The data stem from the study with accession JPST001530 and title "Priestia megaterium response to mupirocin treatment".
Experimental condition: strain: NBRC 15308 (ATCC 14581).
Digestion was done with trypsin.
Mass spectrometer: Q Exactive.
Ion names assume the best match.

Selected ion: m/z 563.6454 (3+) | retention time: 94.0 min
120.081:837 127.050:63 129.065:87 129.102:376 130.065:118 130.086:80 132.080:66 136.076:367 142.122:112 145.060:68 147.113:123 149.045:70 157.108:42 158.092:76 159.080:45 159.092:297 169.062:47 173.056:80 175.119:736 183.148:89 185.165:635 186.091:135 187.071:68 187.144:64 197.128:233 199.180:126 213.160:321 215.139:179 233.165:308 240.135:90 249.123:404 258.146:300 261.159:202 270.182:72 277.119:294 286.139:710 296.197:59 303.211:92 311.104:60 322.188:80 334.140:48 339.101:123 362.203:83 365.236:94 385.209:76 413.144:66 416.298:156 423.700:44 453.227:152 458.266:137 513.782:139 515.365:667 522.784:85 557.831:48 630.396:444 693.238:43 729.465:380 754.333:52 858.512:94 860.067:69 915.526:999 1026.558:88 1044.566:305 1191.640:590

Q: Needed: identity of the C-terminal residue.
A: Arginine (R)

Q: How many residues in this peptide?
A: Its length is 15 residues.

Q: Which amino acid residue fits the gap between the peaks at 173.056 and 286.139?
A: The residue mass of leucine or isoleucine (L/I) is 113.084, which matches the gap of 113.083.

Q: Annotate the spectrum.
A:
120.081 Imm-F
145.060 a_2
157.108 y_1-18
158.092 y_1-17
169.062 EG-18 internal
173.056 b_2
175.119 y_1
185.165 IV-28 internal
187.071 EG internal
213.160 IV internal
233.165 IF-28 internal
249.123 FE-28 internal
258.146 a_3
261.159 IF internal
270.182 GIV internal
277.119 FE internal
286.139 b_3
303.211 y_2
334.140 FEG internal
365.236 y_6^2
385.209 b_4
416.298 y_3
458.266 y_8^2
513.782 y_9-18^2
515.365 y_4
522.784 y_9^2
630.396 y_5
729.465 y_6
858.512 y_7
915.526 y_8
1026.558 y_9-18
1044.566 y_9
1191.640 y_10

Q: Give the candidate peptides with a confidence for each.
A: DGIVIFEGEVDVLKR
Confidence in the match: confident, 99%

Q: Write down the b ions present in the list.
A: b2, b3 and b4.

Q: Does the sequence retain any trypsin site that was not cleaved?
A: The chain stayed uncut after K14, which makes 1.